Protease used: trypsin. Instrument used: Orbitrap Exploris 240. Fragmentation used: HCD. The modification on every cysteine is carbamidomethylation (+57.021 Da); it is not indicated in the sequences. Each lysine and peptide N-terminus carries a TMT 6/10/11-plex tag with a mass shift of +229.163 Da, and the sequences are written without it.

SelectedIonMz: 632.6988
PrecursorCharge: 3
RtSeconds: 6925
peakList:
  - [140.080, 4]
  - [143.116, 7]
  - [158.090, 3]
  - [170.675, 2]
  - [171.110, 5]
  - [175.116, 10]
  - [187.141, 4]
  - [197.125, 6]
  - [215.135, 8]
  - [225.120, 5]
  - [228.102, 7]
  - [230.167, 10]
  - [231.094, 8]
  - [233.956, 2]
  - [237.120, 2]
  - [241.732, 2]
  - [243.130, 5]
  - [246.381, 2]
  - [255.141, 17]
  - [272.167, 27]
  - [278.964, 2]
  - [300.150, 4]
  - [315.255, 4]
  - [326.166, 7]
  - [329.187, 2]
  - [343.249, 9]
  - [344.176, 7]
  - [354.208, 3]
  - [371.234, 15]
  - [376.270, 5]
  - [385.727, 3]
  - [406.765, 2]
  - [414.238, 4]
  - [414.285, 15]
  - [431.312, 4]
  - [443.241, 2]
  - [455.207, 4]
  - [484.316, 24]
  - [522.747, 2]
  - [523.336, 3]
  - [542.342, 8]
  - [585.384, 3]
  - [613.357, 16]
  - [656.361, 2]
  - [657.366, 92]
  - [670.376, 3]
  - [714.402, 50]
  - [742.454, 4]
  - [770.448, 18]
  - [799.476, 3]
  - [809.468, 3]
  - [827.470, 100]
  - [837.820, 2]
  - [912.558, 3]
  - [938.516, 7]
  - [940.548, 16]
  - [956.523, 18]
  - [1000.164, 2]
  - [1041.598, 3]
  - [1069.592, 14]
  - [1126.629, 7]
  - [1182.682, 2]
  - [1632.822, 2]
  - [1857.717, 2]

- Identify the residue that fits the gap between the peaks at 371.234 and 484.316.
  Spacing 113.082 -> leucine or isoleucine (L/I), residue mass 113.084.

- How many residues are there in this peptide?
  Peptide length = 15 residues.

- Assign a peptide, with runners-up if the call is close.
  IAQDLGLELTELVPR, near certain

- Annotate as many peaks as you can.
  y1: 175.116
y2: 272.167
y3: 371.234
y4: 484.316
y5: 613.357
y6: 714.402
y8: 956.523
y10: 1126.629
b1: 343.249
b2: 414.285
b3: 542.342
b4: 657.366
b5: 770.448
b6: 827.470
b7: 940.548
b8: 1069.592
b9: 1182.682
y1-NH3: 158.090
y2-NH3: 255.141
y3-NH3: 354.208
y8-H2O: 938.516
a1: 315.255
a5: 742.454
a6: 799.476
a7: 912.558
a8: 1041.598
internal-LG-CO: 143.116
internal-LG: 171.110
internal-LT-CO: 187.141
internal-VP: 197.125
internal-LT: 215.135
internal-LE-H2O: 225.120
internal-TE: 231.094
internal-LE: 243.130
internal-GLE: 300.150
internal-ELT-H2O: 326.166
internal-ELT: 344.176
internal-TELV: 443.241
intact tag: 230.167

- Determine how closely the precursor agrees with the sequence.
  m/z (calc) = 632.7050; error = -9.7 ppm.

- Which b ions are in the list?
  b1, b2, b3, b4, b5, b6, b7, b8 and b9.